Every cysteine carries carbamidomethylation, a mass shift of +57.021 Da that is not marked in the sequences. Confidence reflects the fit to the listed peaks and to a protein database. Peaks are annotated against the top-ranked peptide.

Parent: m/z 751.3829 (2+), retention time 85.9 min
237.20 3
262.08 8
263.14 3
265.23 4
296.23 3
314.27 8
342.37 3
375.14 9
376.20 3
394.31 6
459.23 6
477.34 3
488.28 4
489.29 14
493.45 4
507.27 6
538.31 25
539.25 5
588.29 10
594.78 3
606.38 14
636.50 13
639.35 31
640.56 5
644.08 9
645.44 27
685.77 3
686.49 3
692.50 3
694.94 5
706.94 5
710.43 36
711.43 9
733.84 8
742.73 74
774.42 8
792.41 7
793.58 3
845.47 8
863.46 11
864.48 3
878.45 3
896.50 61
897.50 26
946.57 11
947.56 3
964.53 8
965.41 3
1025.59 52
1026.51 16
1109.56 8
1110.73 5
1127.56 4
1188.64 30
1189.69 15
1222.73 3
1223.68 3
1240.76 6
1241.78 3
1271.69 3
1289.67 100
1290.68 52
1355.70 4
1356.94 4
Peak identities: y2 +DK = 262.08; y3 +L = 375.14; y4 +Y = 538.31; y5 +T = 639.35; y6 +A = 710.43; y7 +W = 896.50; y8 +E = 1025.59; y9 +Y = 1188.64; y9++ = 594.78; y10 +T = 1289.67; y10++ = 645.44; y11++ +V = 694.94; b3 +IVT = 314.27; b4 +Y = 477.34; b5 +E = 606.38; b6 +W = 792.41; b7 +A = 863.46; b8 +T = 964.53; b9 +Y = 1127.56; b10 +L = 1240.76; b11 +D = 1355.70; y6-H2O = 692.50; y7-H2O = 878.45; y10-H2O = 1271.69; y10-H2O++ = 636.50; b3-H2O = 296.23; b4-H2O = 459.23; b5-H2O = 588.29; b6-H2O = 774.42; b7-H2O = 845.47; b8-H2O = 946.57; b9-H2O = 1109.56; b10-H2O = 1222.73; b10-NH3 = 1223.68; parent-H2O++ = 742.73; y3 13C = 376.20; y4 13C = 539.25; y6 13C = 711.43; b6 13C = 793.58; b7 13C = 864.48; y7 13C = 897.50; b8-H2O 13C = 947.56; b8 13C = 965.41; y8 13C = 1026.51; b9-H2O 13C = 1110.73; y9 13C = 1189.69; b10 13C = 1241.78; y10 13C = 1290.68
Peptide: IVTYEWATYLDK, probability 99%
Modifications: none | Chemical formula: C72H104N14O21 | Calculated mass: 1500.7500 Da | Precursor error: +0.8 ppm | Cleavages seen: 11 of 11 | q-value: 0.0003 | Species: Thermaerobacillus caldiproteolyticus | Observed mass: 1500.751 Da | Order taken from the database: none

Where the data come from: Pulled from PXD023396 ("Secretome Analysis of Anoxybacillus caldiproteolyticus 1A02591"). The material is from Thermaerobacillus caldiproteolyticus. Conditions of this sample: strain: 1A02591; material: culture supernatant (secretome); medium: casein medium (0.3% casein, 0.2% yeast extract, artificial seawater, pH 7.5); time: 12 h growth at 55°C; extract: TCA/acetone precipitated proteins, trypsin digest; genome: JAEILW000000000. The digestion used trypsin. Recorded with CID fragmentation (instrument: LTQ Orbitrap Elite). Fragment tolerance: 0.5 m/z.